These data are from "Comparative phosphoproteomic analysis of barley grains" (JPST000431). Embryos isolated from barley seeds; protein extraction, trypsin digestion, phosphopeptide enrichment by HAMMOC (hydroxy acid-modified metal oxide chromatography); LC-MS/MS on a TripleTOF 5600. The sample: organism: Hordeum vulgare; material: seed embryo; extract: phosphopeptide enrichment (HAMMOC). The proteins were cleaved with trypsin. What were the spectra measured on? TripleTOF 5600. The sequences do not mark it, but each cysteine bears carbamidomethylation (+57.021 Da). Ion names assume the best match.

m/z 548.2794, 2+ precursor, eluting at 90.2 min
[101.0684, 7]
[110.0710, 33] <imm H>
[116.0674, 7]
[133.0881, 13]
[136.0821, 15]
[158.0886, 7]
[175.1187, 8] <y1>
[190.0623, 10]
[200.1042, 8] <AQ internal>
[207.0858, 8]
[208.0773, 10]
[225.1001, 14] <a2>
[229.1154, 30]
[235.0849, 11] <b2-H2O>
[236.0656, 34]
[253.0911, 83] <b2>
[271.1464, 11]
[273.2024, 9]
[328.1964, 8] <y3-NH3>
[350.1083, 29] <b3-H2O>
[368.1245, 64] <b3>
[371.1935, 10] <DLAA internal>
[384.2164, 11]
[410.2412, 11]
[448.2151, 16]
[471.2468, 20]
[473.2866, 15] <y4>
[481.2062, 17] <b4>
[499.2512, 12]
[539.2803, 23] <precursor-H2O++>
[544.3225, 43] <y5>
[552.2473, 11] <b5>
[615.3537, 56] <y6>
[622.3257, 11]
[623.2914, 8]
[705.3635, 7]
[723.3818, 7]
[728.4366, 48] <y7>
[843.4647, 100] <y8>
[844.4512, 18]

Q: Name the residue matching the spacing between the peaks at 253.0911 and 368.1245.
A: Observed difference: 115.0334. Matching residue: aspartate (D). Residue mass: 115.0269.

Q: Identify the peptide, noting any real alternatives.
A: DHDLAAQIGR - confident, 99%

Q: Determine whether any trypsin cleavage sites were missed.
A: Zero.

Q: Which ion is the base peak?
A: Ion y8 is the peak at m/z 843.4647: the last 8 residues (DLAAQIGR), charge 1+.

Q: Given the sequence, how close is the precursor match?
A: The error is -2.4 ppm, given a calculated m/z of 548.2807.

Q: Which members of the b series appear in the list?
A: b2, b3, b4 and b5.